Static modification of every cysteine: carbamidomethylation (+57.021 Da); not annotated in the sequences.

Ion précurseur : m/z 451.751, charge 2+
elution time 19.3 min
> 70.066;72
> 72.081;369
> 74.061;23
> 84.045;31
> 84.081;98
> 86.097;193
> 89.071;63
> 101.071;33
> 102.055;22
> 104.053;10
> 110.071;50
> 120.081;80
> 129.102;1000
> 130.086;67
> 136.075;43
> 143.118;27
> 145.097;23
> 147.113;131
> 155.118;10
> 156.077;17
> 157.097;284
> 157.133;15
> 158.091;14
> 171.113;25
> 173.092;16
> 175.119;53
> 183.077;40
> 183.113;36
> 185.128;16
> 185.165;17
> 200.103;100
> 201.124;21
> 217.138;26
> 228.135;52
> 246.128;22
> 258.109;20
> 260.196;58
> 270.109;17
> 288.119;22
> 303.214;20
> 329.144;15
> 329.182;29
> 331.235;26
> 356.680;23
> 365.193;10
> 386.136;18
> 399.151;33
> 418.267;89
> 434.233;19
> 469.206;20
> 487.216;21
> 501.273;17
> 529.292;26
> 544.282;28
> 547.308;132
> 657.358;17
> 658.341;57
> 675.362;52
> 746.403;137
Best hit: GVAQESALK
How sure: almost certain, 99%
Cleavages seen: 7 of 8
Order taken from the database: G1-V2
Peak identities:
147.113  y1
260.196  y2
331.235  y3
418.267  y4
547.308  y5
675.362  y6
746.403  y7
157.097  b2
228.135  b3
130.086  y1-NH3
201.124  y4-NH3^2
529.292  y5-H2O
657.358  y6-H2O
658.341  y6-NH3
329.182  y6-H2O^2
365.193  y7-NH3^2
129.102  a2
143.118  VA-CO internal
157.133  AL-CO internal
171.113  VA internal
185.128  AL internal
200.103  AQ internal
258.109  QE internal
270.109  ESA-H2O internal
288.119  ESA internal
329.144  AQE internal
72.081  imm. V
84.045  imm. E-H2O
84.081  imm. K-NH3
86.097  imm. L/I
101.071  imm. Q
102.055  imm. E

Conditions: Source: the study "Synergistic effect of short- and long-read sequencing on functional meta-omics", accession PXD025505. Proteins co-extracted from frozen feces (Qiagen AllPrep, APP buffer precipitation); 1 µg run into one SDS gel band, in-gel reduction, alkylation and trypsin digestion; nanoLC-MS/MS with a 120 min gradient on a Q Exactive HF, data-dependent top-10. Sample details: organism: human gut metagenome; material: feces; clinical group: healthy; extract: protein fraction from sequential DNA/RNA/protein extraction, in-gel tryptic digest. The protease used was trypsin. Mass spectrometer: Q Exactive HF.